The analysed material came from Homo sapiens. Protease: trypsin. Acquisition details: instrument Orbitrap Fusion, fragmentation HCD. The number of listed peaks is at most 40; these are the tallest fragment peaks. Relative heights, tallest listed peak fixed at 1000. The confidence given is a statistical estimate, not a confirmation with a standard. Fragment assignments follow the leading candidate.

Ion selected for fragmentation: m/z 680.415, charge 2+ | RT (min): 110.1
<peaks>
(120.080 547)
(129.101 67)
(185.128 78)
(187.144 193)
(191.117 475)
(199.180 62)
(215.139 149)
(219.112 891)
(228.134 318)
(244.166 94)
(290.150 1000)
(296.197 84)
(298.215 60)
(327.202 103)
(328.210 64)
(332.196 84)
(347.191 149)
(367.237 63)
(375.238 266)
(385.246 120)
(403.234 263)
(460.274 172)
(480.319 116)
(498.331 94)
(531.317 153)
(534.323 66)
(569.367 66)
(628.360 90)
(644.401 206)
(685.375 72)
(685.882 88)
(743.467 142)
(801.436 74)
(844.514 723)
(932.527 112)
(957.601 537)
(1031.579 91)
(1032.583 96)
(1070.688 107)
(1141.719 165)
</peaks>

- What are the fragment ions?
  y3 +AEK (347.19) | y4 +L (460.27) | y5 +A (531.32) | y6 +L (644.40) | y7 +V (743.47) | y8 +T (844.51) | y9 +I (957.60) | y10 +L (1070.69) | y11 +A (1141.72) | b2 +FA (219.11) | b3 +A (290.15) | b4 +L (403.23) | y1-H2O (129.10) | a2 (191.12) | a4 (375.24) | internal AL (185.13) | internal IT-CO (187.14) | internal IT (215.14) | internal ALI (298.22) | internal TVLA (385.25) | immonium F (120.08)

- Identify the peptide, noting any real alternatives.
  FAALITVLALAEK
Chance of being right: 0.99